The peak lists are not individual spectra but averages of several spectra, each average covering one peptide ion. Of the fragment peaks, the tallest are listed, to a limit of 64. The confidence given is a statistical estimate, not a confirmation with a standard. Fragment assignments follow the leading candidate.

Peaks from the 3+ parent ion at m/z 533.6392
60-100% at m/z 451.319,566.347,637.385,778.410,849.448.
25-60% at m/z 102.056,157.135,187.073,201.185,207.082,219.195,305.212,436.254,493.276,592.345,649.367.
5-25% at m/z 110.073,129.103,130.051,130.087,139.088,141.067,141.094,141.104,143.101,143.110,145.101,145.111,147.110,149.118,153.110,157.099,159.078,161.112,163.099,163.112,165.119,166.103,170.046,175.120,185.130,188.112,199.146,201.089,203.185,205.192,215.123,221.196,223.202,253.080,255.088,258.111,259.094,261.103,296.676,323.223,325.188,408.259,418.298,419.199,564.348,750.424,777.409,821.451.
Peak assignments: 451.319 = y1+; 566.347 = y2+; 637.385 = y3+; 436.254 = b1+; 493.276 = b2+; 592.345 = b3+; 649.367 = b4+; 778.410 = b5+; 849.448 = b6+; 408.259 = a1+; 564.348 = a3+; 750.424 = a5+; 821.451 = a6+; 129.103 = internal GV-CO; 157.099 = internal GV; 157.135 = internal AI-CO; 159.078 = internal GE-CO; 185.130 = internal AI; 187.073 = internal GE; 201.089 = internal EA; 258.111 = internal GEA; 102.056 = imm(E); 305.212 = whole tag
Candidate peptides:
- (+304.21)-MGVGEAIADK(+304.21) [99%]
PTMs: an iTRAQ 8-plex tag on the N-terminus and an iTRAQ 8-plex tag on K10; Matched intensity: 58%; Cleavages seen: 9 of 9; Protein match: Large ribosomal subunit protein uL5 (rplE, P62399); Order not shown by the fragments: none

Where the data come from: Source species: Escherichia coli. The fragments were produced by HCD.